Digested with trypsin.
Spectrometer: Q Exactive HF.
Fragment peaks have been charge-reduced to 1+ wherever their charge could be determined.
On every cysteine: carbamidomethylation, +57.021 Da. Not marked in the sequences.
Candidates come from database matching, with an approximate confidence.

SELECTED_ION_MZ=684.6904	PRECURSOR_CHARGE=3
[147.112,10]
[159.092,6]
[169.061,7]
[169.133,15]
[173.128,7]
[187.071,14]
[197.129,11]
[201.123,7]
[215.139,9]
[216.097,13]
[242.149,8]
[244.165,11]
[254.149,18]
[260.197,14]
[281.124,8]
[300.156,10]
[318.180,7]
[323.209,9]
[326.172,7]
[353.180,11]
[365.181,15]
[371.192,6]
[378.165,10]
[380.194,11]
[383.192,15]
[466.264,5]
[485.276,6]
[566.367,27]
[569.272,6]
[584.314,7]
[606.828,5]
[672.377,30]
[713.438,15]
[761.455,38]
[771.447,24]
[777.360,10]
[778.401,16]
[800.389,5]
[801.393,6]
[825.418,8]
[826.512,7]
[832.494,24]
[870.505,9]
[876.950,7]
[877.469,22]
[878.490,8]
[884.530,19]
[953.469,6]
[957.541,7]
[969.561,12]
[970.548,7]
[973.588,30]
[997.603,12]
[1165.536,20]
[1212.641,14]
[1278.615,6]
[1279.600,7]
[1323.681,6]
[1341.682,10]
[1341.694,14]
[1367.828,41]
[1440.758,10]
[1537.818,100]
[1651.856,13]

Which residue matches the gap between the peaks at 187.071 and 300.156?
For a gap of 113.085, the match is leucine or isoleucine (L/I), with residue mass 113.084.

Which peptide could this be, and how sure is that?
1. EGITNPVEGWHAPYGAILK (high, 99%)

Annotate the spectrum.
y1 = 147.11; imm(W) = 159.09; b2-H2O = 169.06; b2 = 187.07; int. GAI = 242.15; y2 = 260.20; b3 = 300.16; int. PVE = 326.17; b4-H2O = 383.19; y9++ = 485.28; int. PVEGW = 569.27; y11++ = 606.83; y7 = 761.46; y8 = 832.49; y16++ = 876.95; b18++ = 953.47; y9 = 969.56; y11 = 1212.64; y12-H2O = 1323.68; y12 = 1341.69; y13 = 1440.76; y14 = 1537.82; y15 = 1651.86